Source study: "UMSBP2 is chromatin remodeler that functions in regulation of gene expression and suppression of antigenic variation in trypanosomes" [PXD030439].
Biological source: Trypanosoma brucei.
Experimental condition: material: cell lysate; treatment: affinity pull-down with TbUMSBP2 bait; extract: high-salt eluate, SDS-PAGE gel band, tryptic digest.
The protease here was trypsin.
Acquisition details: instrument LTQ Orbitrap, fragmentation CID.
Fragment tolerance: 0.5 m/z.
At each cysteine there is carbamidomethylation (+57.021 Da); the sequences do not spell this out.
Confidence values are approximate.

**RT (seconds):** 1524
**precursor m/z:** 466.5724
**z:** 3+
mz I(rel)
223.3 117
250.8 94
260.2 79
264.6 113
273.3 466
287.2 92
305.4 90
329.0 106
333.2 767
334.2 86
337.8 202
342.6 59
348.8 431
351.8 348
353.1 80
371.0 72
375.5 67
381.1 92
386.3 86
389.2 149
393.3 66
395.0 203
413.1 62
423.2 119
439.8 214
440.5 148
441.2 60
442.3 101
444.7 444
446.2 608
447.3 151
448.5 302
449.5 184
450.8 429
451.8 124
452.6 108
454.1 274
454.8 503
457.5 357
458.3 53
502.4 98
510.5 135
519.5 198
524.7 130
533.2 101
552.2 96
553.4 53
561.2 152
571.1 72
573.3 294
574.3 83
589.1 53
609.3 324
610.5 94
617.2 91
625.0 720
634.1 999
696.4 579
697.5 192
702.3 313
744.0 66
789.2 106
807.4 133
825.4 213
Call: MKEIAESYLGEK - 99%
Modified residues: none
Elemental formula: C61H100N14O21S
Precursor mass error: +3.3 ppm
Explained intensity: 49%
Cleavages seen: 9 of 11
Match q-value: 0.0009
Source protein: Heat shock 70 kDa protein, putative (Tb07.29K4.620, Q57VR7)
Residues: 126-137
Neutral mass: 1396.695 Da
Explained peaks:
mz,ion
333.2,y3
446.2,y4
609.3,y5
696.4,y6
348.8,y6^2+
825.4,y7
413.1,y7^2+
448.5,y8^2+
634.1,y11^2+
260.2,b2
389.2,b3
502.4,b4
573.3,b5
287.2,b5^2+
702.3,b6
351.8,b6^2+
533.2,b9^2+
342.6,b6-H2O^2+
386.3,b7-H2O^2+
617.2,b11-H2O^2+
447.3,y4 isotope
574.3,b5 isotope
610.5,y5 isotope
697.5,y6 isotope